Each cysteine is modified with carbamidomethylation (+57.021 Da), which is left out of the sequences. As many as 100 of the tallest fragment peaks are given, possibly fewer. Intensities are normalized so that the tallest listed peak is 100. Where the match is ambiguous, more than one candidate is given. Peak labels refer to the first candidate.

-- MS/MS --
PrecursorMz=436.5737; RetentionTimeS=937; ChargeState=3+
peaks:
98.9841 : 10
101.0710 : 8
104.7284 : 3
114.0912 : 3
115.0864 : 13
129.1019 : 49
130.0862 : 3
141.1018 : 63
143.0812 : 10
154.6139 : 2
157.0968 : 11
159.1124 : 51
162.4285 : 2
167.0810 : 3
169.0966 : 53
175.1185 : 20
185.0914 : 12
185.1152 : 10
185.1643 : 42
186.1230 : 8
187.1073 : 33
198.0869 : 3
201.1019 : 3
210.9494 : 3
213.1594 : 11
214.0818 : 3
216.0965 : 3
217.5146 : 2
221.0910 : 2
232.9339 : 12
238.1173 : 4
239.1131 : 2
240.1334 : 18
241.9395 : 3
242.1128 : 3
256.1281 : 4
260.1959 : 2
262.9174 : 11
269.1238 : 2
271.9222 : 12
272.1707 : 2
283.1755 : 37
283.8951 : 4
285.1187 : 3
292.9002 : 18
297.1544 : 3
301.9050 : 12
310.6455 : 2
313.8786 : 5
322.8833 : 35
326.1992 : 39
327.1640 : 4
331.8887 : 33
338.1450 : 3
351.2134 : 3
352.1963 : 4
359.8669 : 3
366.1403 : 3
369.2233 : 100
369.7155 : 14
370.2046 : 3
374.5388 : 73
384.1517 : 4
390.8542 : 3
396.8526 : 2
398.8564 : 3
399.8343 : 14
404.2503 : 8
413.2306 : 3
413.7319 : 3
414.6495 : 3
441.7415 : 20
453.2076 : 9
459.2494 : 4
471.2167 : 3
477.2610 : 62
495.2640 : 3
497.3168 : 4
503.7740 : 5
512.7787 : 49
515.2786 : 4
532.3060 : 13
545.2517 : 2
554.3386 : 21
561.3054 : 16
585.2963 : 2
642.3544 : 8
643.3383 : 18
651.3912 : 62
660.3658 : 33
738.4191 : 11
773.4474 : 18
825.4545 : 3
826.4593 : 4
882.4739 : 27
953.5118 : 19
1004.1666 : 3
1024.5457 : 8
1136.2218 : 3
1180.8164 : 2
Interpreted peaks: 115.09 int AA-CO, 143.08 int AA, 157.10 int SP-CO, 159.11 a2, 167.08 int SP-H2O, 169.10 b2-H2O, 175.12 y1, 185.09 int SP, 185.12 y3^2, 186.12 int GK, 187.11 b2, 198.09 int AGS-H2O, 216.10 int AGS, 238.12 int SPA-H2O, 240.13 int PAA, 242.11 int SPG, 256.13 int SPA, 272.17 y2, 283.18 int PGK, 297.15 int PAAG, 326.20 y6^2, 327.16 int SPAA, 351.21 y3-H2O, 352.20 y3-NH3, 369.22 y3, 369.72 y7^2, 370.20 int SPGK, 374.54 y12^3, 413.23 y8^2, 441.74 y9^2, 471.22 int PAAGSS, 477.26 y10^2, 497.32 y4, 503.77 y11-H2O^2, 512.78 y11^2, 554.34 y5, 561.31 y12^2, 651.39 y6, 738.42 y7, 825.45 y8, 882.47 y9, 953.51 y10, 1024.55 y11
Top candidate: VSPAAGSSPGKPPR
Chance of being right: 99%
Molecular formula: C56H94N18O18; Error: -0.1 ppm; Backbone bonds with an ion: 12 of 13; Protein match: Cystatin-C (CST3, P01034); Protein's organism: Homo sapiens

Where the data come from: In terms of species, the sample is from Homo sapiens. The sample: strain: MDA-MB-231; material: conditioned medium (secretome); method: SILAC, Q Exactive. Ions fragmented via HCD.